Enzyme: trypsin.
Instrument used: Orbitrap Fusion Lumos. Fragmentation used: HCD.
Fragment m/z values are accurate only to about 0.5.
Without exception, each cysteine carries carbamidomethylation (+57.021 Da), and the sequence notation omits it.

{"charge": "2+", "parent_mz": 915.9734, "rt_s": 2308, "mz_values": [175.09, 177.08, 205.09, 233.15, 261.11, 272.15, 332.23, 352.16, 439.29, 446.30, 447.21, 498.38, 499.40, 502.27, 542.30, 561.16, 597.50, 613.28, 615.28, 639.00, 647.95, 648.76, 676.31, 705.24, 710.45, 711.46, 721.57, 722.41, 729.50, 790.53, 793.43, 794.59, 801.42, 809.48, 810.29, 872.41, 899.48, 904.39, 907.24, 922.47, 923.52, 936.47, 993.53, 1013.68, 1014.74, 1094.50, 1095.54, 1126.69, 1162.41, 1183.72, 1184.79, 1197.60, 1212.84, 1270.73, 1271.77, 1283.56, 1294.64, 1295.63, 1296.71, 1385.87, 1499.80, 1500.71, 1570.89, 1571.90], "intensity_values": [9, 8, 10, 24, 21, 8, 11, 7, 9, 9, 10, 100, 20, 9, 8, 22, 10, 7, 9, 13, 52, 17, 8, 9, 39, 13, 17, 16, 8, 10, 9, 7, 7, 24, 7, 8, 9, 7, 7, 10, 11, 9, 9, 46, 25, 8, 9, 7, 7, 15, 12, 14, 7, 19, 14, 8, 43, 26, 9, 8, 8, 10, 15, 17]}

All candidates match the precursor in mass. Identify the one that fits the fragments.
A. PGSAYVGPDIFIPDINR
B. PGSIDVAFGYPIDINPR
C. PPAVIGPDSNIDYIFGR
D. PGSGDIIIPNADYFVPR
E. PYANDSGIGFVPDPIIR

Choice E, PYANDSGIGFVPDPIIR.

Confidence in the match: 0.99
Fragment ions:
  175.09 y1
  498.38 y4
  613.28 y5
  710.45 y6
  809.48 y7
  1013.68 y9
  1126.69 y10
  1183.72 y11
  1270.73 y12
  1385.87 y13
  1499.80 y14
  1570.89 y15
  261.11 b2
  332.23 b3
  446.30 b4
  561.16 b5
  705.24 b7
  801.42 b8-NH3
  233.15 a2
  907.24 precursor-H2O++
  499.40 y4 iso1
  711.46 y6 iso1
  810.29 y7 iso1
  1014.74 y9 iso1
  1184.79 y11 iso1
  1271.77 y12 iso1
  1571.90 y15 iso1